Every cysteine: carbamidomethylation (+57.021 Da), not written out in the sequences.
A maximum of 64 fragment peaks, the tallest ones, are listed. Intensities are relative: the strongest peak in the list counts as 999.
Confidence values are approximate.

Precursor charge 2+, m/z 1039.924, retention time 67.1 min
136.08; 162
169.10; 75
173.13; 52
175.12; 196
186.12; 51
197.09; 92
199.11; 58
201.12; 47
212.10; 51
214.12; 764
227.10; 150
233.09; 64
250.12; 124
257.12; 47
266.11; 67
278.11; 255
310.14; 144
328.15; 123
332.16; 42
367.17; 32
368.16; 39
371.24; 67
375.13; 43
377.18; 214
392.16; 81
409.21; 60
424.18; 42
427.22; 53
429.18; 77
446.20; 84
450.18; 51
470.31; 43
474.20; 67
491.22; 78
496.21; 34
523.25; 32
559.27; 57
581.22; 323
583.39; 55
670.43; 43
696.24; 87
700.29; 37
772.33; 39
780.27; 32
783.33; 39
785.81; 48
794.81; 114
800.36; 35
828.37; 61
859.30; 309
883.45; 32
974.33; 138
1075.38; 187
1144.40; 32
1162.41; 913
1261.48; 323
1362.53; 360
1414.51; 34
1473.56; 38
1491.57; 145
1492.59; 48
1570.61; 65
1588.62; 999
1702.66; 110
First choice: VNYNPETVSTDYDMCDR
Confidence: very high, 99%
Chemical formula: C85H127N23O34S2; Bonds covered: 14 of 16; Measured neutral mass: 2077.833 Da; Termini: one end was not made by the enzyme; Residues whose order the peaks leave open: V1-N2, C15-D16
Fragment matches: imm. Y at 136.08; TV-CO internal at 173.13; y1 at 175.12; a2 at 186.12; b2-NH3 at 197.09; PE-CO internal at 199.11; TV internal at 201.12; NP internal at 212.10; b2 at 214.12; PE internal at 227.10; NY-CO internal at 250.12; NY internal at 278.11; PET-H2O internal at 310.14; PET internal at 328.15; b3 at 377.18; NYN internal at 392.16; PETV internal at 427.22; y3 at 450.18; b4-NH3 at 474.20; b4 at 491.22; y4 at 581.22; y5 at 696.24; b6-NH3 at 700.29; y13-H2O^2 at 785.81; y13^2 at 794.81; b7-H2O at 800.36; y6 at 859.30; y7 at 974.33; y8 at 1075.38; y9-H2O at 1144.40; y9 at 1162.41; y10 at 1261.48; y11 at 1362.53; y12-H2O at 1473.56; y12 at 1491.57; y13-H2O at 1570.61; y13 at 1588.62; y14 at 1702.66

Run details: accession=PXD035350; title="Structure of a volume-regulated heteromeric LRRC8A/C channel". The study covers Homo sapiens and Mus musculus. Digestion was done with trypsin. Acquisition was done on Orbitrap Exploris 480.